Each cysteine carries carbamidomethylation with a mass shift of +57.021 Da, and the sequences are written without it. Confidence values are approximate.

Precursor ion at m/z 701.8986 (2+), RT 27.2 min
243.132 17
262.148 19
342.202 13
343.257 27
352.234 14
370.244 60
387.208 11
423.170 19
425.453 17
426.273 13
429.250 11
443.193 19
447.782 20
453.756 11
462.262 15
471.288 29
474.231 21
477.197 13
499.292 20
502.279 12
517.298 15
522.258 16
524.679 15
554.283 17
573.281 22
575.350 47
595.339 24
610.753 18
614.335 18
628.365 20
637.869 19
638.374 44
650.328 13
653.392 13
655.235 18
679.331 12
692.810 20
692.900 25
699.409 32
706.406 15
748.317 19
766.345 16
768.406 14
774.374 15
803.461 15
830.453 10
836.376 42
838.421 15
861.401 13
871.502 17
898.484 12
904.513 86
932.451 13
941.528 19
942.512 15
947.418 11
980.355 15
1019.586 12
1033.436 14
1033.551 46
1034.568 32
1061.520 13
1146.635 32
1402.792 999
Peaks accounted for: y2+ = 262.15, y4+ = 462.26, y5+ = 575.35, y7+ = 803.46, y8+ = 904.51, y9+ = 1033.55, y10+ = 1146.64, y11++ = 637.87, b4+ = 370.24, b5+ = 499.29, b7+ = 699.41, b9+ = 941.53, b4-H2O+ = 352.23, prec+ = 1402.79
Sequences that fit:
#1 AGKLETVEIVTSR	confident
Formula: C60H107N17O21 | Theoretical neutral mass: 1401.7827 Da | Precursor error: -0.1 ppm | Bonds covered: 9 of 12 | Protein match: DUF192 domain-containing protein (CCNA_01452, A0A0H3C7Z0) | Position in protein: 58-70 | Observed mass: 1401.783 Da | Specificity: one end was not made by the enzyme

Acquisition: Species: Caulobacter vibrioides NA1000. Sample conditions: strain: NA1000; medium: PYE. Protein cleavage by trypsin. The data come from timsTOF Pro.